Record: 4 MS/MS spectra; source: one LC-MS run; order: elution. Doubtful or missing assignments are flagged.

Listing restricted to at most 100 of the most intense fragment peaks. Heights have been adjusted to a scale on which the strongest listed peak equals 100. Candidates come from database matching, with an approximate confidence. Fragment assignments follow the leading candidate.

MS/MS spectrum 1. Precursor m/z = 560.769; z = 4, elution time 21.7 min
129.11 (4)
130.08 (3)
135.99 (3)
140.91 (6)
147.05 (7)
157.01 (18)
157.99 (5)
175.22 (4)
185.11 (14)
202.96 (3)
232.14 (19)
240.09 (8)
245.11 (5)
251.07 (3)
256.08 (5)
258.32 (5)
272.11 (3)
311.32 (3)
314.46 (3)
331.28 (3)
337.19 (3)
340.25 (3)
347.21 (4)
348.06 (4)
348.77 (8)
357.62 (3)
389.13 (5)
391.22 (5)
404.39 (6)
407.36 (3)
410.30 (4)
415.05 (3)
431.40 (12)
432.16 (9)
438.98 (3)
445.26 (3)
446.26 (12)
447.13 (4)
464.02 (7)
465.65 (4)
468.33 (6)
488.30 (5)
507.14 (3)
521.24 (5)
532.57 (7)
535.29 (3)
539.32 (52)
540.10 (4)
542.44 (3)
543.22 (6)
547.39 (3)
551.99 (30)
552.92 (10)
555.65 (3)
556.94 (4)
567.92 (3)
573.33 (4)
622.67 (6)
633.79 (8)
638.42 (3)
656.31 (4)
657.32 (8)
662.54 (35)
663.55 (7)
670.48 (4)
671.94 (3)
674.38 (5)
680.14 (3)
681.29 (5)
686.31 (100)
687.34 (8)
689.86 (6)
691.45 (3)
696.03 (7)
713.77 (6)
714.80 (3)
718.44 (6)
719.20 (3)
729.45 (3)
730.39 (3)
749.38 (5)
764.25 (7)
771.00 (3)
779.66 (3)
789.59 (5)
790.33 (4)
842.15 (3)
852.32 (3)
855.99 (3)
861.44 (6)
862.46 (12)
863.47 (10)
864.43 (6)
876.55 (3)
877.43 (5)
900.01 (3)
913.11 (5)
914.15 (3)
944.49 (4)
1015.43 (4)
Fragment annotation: y(1)+ 175.22 | y(2)+ 232.14 | y(3)+ 347.21 | y(4)+ 446.26 | y(17)+++ 633.79 | y(18)+++ 662.54 | y(19)+++ 686.31 | b(2)+ 185.11 | b(3)+ 256.08 | a(2)+ or y(1)-H2O+ 157.01 | y(6)++ or b(7)-H2O++ 348.77 | y(4)+ M+1 447.13
Best match: SPASSQRPSVSDDTEHLVN(deam)GR, secure

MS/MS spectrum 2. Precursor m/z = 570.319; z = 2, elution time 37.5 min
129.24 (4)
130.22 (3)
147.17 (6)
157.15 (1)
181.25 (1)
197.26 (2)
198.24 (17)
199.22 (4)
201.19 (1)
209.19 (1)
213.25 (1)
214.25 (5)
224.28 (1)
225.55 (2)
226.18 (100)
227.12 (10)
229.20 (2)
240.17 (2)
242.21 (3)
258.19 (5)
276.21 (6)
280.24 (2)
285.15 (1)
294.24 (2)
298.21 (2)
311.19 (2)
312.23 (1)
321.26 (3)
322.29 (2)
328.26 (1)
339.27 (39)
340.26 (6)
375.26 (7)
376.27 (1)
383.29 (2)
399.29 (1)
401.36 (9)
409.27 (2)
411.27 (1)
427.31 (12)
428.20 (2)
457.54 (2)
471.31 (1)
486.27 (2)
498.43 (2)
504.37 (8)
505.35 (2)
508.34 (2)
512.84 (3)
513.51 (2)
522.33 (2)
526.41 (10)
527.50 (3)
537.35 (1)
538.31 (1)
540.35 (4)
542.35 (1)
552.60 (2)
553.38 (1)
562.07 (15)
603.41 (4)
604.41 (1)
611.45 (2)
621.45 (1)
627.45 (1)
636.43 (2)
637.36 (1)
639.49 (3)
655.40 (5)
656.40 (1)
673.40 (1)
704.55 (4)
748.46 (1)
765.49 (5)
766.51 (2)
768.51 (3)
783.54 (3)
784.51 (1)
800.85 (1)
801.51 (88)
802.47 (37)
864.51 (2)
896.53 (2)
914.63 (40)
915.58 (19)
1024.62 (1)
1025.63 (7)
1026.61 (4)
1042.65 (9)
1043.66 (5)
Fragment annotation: y(1)+ 147.17 | y(2)+ 276.21 | y(3)+ 375.26 | y(4)+ 504.37 | y(5)+ 603.41 | y(6)+ 704.55 | y(7)+ 801.51 | y(7)++ 401.36 | y(8)+ 914.63 | y(9)+ 1042.65 | b(2)+ 226.18 | b(3)+ 339.27 | b(7)+ 765.49 | y(1)-H2O+ 129.24 | y(2)-H2O+ 258.19 | y(7)-H2O+ 783.54 | y(8)-H2O+ 896.53 | y(9)-NH3+ 1025.63 | b(3)-H2O+ 321.26 | a(2)+ 198.24 | y(3)+ M+1 376.27 | y(4)+ M+1 505.35 | y(5)+ M+1 604.41 | b(7)+ M+1 766.51 | y(7)+ M+1 802.47 | y(8)+ M+1 915.58 | y(9)-NH3+ M+1 1026.61 | y(9)+ M+1 1043.66
Best match: PQLPTVEVEK, secure

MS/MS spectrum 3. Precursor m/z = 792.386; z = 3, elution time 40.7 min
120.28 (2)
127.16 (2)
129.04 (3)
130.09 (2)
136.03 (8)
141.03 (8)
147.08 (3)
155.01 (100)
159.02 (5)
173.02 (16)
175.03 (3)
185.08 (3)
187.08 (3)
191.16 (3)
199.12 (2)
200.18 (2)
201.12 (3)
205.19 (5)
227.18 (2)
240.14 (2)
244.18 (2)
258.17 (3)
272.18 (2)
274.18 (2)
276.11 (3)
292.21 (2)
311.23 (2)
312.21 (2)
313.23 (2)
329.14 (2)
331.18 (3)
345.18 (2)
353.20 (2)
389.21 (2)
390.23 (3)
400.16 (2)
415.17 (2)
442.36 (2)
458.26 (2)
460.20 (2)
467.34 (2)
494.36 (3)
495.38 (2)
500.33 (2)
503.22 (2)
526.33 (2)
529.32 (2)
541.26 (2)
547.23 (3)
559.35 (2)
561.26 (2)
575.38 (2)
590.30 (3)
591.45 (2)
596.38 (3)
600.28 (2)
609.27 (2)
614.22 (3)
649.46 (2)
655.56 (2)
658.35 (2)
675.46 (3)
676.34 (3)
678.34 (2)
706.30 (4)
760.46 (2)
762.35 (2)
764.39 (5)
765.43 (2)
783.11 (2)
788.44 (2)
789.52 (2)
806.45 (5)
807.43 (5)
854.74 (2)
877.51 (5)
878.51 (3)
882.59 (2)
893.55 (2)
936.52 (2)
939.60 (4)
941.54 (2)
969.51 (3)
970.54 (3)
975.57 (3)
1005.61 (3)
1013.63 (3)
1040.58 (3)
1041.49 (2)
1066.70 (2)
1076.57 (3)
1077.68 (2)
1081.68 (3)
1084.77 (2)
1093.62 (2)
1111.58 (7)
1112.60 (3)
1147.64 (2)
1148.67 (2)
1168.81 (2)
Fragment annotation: y(1)+ 147.08 | y(2)+ 276.11 | y(3)+ 389.21 | y(6)+ 764.39 | y(7)+ 877.51 | y(8)+ 1005.61 | y(9)+ 1076.57 | y(10)+ 1147.64 | b(2)+ 200.18 | b(3)+ 329.14 | b(5)+ 547.23 | b(6)+ 675.46 | b(7)+ 806.45 | b(8)+ 969.51 | y(2)-H2O+ 258.17 | b(3)-H2O+ 311.23 | b(5)-H2O+ 529.32 | b(6)-NH3+ 658.35 | b(7)-H2O+ 788.44 | imm. Y 136.03 | y(6)+ M+1 765.43 | y(7)+ M+1 878.51 | y(9)+ M+1 1077.68
Best match: KAEAFQMYQEAAQLDM(ox)LLEK isolated at M+2, favoured; else KAEAFQMYQ(deam)EAAQLDM(ox)LLEK isolated at M+1, outside chance; else KAEAFQ(deam)MYQEAAQLDM(ox)LLEK isolated at M+1, outside chance

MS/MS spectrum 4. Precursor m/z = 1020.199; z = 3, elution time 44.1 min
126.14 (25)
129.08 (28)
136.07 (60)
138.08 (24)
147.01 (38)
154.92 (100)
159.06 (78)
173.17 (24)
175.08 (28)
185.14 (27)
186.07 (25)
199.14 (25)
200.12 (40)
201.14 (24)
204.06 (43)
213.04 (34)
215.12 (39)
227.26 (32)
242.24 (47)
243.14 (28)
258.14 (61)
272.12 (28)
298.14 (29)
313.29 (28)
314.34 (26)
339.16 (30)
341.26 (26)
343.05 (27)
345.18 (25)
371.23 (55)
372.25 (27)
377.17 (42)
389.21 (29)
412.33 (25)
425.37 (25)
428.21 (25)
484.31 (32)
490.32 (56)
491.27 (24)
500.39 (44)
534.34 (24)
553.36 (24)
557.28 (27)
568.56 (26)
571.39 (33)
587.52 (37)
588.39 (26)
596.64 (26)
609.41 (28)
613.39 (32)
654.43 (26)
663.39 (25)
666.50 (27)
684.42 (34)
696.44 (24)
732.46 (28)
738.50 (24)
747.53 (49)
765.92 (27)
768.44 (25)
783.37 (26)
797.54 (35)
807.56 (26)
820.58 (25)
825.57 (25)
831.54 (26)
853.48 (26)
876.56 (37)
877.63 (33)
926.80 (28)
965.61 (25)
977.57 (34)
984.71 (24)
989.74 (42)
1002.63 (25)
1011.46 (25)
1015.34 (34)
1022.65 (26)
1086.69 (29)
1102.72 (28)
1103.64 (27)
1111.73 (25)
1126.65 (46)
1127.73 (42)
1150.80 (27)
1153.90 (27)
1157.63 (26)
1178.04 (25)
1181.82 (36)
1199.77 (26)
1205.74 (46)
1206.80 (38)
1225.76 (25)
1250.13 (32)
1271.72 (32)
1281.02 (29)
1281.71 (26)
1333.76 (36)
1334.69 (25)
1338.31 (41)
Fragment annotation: y(3)+ 377.17 | y(4)+ 490.32 | y(6)+ 747.53 | y(7)+ 876.56 | y(8)+ 989.74 | y(9)+ 1102.72 | y(10)+ 1205.74 | y(11)+ 1333.76 | b(2)+ 242.24 | b(3)+ 371.23 | b(4)+ 484.31 | b(5)+ 571.39 | b(6)+ 684.42 | b(7)+ 797.54 | b(9)+ 1111.73 | b(5)-H2O+ 553.36 | b(6)-H2O+ 666.50 | imm. W 159.06 | y(4)+ M+1 491.27 | y(10)+ M+1 1206.80 | y(11)+ M+1 1334.69
Best match: LQEISILWQELLEEQCLLEAWLTEK isolated at M+1, probable; else LQEISILWQELLEEQ(deam)CLLEAWLTEK, outside chance

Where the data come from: The biological material was derived from Mus musculus. The sample: strain: C57BL/6J; material: sciatic nerve myelin fraction (pooled nerves); extract: myelin isolated by sucrose gradient ultracentrifugation. Proteins were proteolysed with trypsin. The fragmentation method was HCD, and the measurements were made on Orbitrap Fusion Lumos. Expect fragment mass errors of up to 0.5 m/z.